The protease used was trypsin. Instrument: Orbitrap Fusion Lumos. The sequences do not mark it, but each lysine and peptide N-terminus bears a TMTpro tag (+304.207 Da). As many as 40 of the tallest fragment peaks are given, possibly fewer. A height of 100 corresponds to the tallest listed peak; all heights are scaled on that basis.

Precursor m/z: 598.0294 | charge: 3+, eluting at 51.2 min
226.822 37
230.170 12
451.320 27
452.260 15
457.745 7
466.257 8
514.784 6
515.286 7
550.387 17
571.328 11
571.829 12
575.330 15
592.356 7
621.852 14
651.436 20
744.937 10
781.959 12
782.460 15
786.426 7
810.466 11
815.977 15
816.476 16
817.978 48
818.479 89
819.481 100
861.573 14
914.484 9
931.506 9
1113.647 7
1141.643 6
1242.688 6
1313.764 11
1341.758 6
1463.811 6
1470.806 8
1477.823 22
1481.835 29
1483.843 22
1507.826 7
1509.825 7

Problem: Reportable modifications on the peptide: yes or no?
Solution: No modification to report.

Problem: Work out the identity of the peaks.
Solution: y1 +K at 451.320, y2 +V at 550.387, y3 +T at 651.436, y5 +PL at 861.573, b2 +MR at 592.356, b5 +PNQ at 931.506, b5^2+ at 466.257, b6^2+ +P at 514.784, b7 +L at 1141.643, b7^2+ at 571.328, b8 +T at 1242.688, b8^2+ at 621.852, b9 +V at 1341.758, b2-17 at 575.330, b4-17 at 786.426, b5-17 at 914.484, b5-17^2+ at 457.745, a7 at 1113.647, a9 at 1313.764, b6^2+ isotope at 515.286, b7^2+ isotope at 571.829

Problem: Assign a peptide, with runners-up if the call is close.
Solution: {"MRPNQPLTVK": "high"}

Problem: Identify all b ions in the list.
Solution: b2, b5, b6, b7, b8 and b9.

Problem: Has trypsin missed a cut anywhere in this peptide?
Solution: No.